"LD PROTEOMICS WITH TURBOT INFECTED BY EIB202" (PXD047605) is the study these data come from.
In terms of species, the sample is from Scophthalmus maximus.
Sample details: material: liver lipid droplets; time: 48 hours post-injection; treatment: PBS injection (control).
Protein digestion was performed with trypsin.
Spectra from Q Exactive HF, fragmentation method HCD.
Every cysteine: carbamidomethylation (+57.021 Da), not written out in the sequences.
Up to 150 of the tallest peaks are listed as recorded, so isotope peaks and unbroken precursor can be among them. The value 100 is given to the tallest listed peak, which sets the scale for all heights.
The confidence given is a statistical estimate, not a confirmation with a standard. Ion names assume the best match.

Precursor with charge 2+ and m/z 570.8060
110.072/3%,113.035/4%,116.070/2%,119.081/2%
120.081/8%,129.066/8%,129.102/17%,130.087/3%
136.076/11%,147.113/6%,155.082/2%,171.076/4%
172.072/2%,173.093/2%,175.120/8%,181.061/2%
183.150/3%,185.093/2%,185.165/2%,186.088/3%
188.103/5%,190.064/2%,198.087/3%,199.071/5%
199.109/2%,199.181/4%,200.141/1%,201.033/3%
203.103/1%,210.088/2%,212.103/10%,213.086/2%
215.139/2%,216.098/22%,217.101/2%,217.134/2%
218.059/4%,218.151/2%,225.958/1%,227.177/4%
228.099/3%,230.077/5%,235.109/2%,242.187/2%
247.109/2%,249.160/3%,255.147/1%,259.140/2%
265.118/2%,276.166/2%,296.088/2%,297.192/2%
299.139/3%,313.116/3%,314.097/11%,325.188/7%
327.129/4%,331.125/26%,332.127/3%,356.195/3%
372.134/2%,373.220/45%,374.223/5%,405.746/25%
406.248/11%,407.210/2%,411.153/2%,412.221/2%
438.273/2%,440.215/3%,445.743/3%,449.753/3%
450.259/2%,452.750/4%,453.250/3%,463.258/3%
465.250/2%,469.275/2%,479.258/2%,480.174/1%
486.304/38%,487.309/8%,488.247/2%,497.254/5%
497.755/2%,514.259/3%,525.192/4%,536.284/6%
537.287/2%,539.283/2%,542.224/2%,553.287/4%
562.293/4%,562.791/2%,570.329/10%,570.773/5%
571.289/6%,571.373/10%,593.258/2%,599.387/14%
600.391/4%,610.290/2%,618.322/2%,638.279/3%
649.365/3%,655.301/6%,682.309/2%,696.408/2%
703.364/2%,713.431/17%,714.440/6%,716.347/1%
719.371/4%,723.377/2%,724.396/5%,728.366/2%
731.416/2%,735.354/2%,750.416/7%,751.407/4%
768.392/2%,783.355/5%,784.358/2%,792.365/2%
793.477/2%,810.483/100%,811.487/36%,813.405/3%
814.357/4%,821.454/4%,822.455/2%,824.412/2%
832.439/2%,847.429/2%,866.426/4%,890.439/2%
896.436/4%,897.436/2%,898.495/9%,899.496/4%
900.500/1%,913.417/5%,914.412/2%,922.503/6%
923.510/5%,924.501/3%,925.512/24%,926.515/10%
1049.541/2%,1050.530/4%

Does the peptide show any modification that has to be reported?
Nope.

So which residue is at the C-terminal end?
The residue is arginine (R).

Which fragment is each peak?
y1 +R = 175.120; y2 +T = 276.166; y3 +P = 373.220; y4 +L = 486.304; y5 +I = 599.387; y6 +N = 713.431; y7 +P = 810.483; y7(2+) = 405.746; y8 +D = 925.512; y8(2+) = 463.258; b2 +TN = 216.098; b3 +D = 331.125; b5 +PN = 542.224; b6 +I = 655.301; b7 +L = 768.392; y2-NH3 = 259.140; y3-NH3 = 356.195; y4-NH3 = 469.275; y6-NH3 = 696.408; b2-H2O = 198.087; b2-NH3 = 199.071; b3-H2O = 313.116; b3-NH3 = 314.097; b4-NH3 = 411.153; b5-NH3 = 525.192; b6-NH3 = 638.279; b8-H2O = 847.429; a2 = 188.103; precursor-NH3(2+) = 562.293; int(DP-CO) = 185.093; int(PT) = 199.109; int(IL-CO) = 199.181; int(PN) = 212.103; int(DP) = 213.086; int(IL) = 227.177; int(ND) = 230.077; int(PNI) = 325.188; int(NDP) = 327.129; int(PNIL) = 438.273; int(DPNI) = 440.215; b2+i = 217.101; b3+i = 332.127; y3+i = 374.223; y7(2+)+i = 406.248; y4+i = 487.309; precursor-NH3(2+)+i = 562.791; y5+i = 600.391; y6+i = 714.440; y7+i = 811.487; y8+i = 926.515

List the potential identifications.
TNDPNILPTR
Est. probability: 0.99
Not ruled out: none in contention
Probably mixed in: GCTATLGNFAK/2 at m/z 570.28, with y1 = 147.113; b2 = 218.059; y2 = 218.151; y4 = 479.258; y5 = 536.284; y6 = 649.365; y7 = 750.416; y8 = 821.454; y9 = 922.503